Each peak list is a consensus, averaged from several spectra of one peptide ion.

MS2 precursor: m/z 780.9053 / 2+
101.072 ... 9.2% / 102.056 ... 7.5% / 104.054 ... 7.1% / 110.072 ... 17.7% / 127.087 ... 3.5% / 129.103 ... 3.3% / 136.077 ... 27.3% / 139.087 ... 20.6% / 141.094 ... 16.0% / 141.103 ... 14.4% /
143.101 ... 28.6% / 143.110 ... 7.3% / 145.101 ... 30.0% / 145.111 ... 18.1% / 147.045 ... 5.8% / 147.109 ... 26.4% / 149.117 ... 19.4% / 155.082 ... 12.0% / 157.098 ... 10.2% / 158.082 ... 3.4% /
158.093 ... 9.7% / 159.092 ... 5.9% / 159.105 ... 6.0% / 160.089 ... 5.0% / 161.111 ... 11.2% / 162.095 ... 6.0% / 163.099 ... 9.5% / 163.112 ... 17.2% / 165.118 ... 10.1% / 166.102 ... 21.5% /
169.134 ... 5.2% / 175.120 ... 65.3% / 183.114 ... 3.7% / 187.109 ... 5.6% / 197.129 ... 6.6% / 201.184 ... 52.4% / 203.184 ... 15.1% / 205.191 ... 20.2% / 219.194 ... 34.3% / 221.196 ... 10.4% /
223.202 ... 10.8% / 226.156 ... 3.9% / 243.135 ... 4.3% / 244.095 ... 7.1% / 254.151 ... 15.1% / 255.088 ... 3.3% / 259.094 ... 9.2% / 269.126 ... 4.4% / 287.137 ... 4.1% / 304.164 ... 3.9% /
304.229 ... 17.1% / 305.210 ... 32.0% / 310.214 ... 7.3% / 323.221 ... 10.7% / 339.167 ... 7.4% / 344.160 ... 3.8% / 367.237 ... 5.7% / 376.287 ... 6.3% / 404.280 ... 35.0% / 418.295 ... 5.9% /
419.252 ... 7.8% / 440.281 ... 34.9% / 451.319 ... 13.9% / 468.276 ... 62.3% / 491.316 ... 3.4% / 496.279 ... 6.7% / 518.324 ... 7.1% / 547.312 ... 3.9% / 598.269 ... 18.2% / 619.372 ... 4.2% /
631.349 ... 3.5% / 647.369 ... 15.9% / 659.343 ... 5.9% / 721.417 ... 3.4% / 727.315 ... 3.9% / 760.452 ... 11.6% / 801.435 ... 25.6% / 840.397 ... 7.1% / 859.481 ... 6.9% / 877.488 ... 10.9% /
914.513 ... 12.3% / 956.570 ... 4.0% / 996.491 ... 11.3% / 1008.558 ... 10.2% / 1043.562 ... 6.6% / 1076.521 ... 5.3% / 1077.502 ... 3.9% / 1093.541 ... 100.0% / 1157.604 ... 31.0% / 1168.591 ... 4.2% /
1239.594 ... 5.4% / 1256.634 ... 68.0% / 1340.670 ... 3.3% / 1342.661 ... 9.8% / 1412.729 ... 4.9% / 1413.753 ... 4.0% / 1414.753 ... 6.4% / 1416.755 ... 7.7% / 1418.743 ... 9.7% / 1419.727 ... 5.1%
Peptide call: [iTRAQ8plex]-YPGVLEYMER
Estimated confidence: 0.99
Lower-ranked matches: none found
PTMs: an iTRAQ 8-plex tag on the N-terminus
Chemical formula: C64[13C]7H109N16[15N]O20S
Intensity explained: 32%
Cleavages seen: 7 of 9
From protein: DNA polymerase I (polA, P00582)
Location: 795-804
Protein's organism: Escherichia coli
Peak identities: 175.12 y1 | 304.16 y2 | 598.27 y4 | 727.32 y5 | 840.40 y6 | 996.49 y8 | 1093.54 y9 | 468.28 b1 | 721.42 b4 | 158.09 y1-NH3 | 287.14 y2-NH3 | 1076.52 y9-NH3 | 440.28 a1 | 254.15 internal PGV | 367.24 internal PGVL | 496.28 internal PGVLE | 659.34 internal PGVLEY | 102.06 Imm-E | 104.05 Imm-M | 136.08 Imm-Y | 305.21 tag ion

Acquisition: Sample species: Escherichia coli. MS2 fragmentation method: HCD.